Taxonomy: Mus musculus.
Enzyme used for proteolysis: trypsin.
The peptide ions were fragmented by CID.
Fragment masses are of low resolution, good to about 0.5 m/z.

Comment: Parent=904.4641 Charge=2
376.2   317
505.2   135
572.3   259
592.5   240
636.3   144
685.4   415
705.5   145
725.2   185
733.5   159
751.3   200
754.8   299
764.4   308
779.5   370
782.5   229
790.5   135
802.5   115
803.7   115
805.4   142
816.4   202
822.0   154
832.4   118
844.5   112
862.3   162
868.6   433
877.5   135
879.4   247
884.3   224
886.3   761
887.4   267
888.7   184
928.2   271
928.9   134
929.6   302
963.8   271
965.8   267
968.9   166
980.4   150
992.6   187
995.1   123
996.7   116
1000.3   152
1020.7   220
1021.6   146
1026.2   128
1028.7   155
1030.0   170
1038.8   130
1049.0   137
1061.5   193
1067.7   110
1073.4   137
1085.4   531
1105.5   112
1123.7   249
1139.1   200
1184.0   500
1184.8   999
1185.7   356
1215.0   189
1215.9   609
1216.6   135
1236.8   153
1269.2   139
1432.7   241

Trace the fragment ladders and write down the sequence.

Precursor at m/z 904.4641 and 2+, hence neutral mass 1806.914 Da.

With water plus a proton (19.018) as the starting point, the y ladder from the C-terminus reads:
y1 376.2: +357.2 = K(+229.16)
y2 505.2: +129.0 = E
y3 636.3: +131.1 = M
y4 751.3: +115.0 = D
y5 879.4: +128.1 = Q
y6 992.6: +113.2 = L/I
y7 1123.7: +131.1 = M
y8 1236.8: +113.1 = L/I
MH+ - last y ion: 571.1 = a gap (residues unknown)

From a start of one proton (1.007), the b ions read from the N-terminal end:
b? 572.3: +571.3 = a gap (residues unknown)
b? 685.4: +113.1 = L/I
b? 816.4: +131.0 = M
b? 929.6: +113.2 = L/I
b? 1432.7: +503.1 = a gap (residues unknown)
Taking water and the last b ion from MH+ leaves 357.2 = K(+229.16)

Sequence with mass gaps: {571.3}LMLQDMEK[+229.1629]. Read L as L or I.

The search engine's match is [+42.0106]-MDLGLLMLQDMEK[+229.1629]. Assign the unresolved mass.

The gap of 571.3 is [+42.0106]-MDLGL, calculated 571.268.
Total: 1806.913 Da calculated, 1806.914 Da from the precursor.

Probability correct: 99%
Marked peaks: 376.2 -> y(1); 505.2 -> y(2); 572.3 -> b(5); 636.3 -> y(3); 685.4 -> b(6); 751.3 -> y(4); 816.4 -> b(7); 879.4 -> y(5); 929.6 -> b(8); 992.6 -> y(6); 1123.7 -> y(7); 1236.8 -> y(8); 1432.7 -> b(12)